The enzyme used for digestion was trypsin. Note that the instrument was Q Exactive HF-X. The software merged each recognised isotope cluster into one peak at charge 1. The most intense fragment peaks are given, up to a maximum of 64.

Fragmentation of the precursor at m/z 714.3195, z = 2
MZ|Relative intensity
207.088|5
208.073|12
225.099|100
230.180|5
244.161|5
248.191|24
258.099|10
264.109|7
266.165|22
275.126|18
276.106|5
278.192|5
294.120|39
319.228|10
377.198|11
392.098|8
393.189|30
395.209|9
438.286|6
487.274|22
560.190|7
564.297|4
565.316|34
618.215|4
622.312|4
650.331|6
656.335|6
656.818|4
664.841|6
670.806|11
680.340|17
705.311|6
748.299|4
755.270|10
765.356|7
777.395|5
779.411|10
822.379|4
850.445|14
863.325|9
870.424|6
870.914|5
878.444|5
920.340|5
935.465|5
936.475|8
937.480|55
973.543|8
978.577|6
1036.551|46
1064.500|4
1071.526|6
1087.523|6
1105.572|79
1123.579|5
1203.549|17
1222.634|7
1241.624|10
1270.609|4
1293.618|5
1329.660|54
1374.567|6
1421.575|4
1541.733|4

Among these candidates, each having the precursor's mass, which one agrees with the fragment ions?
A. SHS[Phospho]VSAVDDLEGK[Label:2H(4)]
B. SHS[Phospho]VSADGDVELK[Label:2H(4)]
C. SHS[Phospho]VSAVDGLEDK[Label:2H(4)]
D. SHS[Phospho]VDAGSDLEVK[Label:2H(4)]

Answer: C

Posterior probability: 99%
Matched peaks:
ion	m/z
b2	225.099
y11-98	1105.572
y9	937.480
y10	1036.551
b3-98	294.120
y5	565.316
b4-98	393.189
y2	266.165
y6	680.340
y11	1203.549
y8	850.445
y3-18	377.198
y12^2+	670.806
y7	779.411
b8	863.325
y3	395.209
b3	392.098
b8-98	765.356
b5-18	560.190
b7-98	650.331
precursor-18^2+	705.311
b2-18	207.088
b10-98	935.465
b11-98	1064.500
b7	748.299
b9-98	822.379